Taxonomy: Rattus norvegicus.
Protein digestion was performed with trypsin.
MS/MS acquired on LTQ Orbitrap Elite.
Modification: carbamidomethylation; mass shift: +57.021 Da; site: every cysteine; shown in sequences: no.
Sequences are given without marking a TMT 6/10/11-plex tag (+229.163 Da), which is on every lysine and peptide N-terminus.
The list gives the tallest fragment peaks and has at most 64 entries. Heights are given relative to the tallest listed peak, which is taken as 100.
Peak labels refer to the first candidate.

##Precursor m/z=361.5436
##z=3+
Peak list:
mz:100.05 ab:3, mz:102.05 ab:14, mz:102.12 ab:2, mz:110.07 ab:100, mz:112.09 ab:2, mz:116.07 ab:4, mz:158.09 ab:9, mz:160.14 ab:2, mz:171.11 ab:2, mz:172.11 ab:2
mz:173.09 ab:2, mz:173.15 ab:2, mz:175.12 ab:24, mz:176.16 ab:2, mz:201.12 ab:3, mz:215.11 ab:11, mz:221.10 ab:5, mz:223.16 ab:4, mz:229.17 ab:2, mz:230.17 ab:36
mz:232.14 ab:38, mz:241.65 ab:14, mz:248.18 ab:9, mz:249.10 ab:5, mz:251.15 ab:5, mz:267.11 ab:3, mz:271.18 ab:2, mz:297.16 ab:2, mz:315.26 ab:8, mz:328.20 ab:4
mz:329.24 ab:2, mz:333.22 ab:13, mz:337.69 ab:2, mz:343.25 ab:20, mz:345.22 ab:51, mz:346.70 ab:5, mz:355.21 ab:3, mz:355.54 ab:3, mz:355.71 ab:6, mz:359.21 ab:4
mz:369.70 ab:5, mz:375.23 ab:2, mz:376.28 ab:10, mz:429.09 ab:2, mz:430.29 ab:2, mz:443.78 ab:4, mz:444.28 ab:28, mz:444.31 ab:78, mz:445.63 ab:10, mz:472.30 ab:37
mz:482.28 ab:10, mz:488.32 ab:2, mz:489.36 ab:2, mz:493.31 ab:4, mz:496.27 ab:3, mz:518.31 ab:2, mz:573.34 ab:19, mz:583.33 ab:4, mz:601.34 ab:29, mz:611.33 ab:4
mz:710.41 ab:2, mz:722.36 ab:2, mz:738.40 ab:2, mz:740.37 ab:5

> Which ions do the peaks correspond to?
ion	m/z
y1	175.12
y2	232.14
y3	345.22
y4	482.28
y4²⁺	241.65
y5	611.33
y6	740.37
b1	343.25
b2	472.30
b3	601.34
b4	738.40
b4²⁺	369.70
y1-NH3	158.09
y2-NH3	215.11
y3-NH3	328.20
y5-H2O²⁺	297.16
y6-H2O	722.36
b3-H2O	583.33
a1	315.26
a3	573.34
a4	710.41
prec-H2O³⁺	355.54
internal LG	171.11
internal HL-CO	223.16
internal EH-H2O	249.10
internal HL	251.15
internal EH	267.11
E immonium	102.05
H immonium	110.07
R-NH3 immonium	112.09
cleaved tag	230.17

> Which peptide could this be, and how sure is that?
1. LEEHLGR	firm, 99%

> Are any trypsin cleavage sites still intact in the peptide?
None.

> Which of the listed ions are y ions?
y1, y2, y3, y4, y5 and y6.

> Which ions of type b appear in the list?
b1, b2, b3 and b4.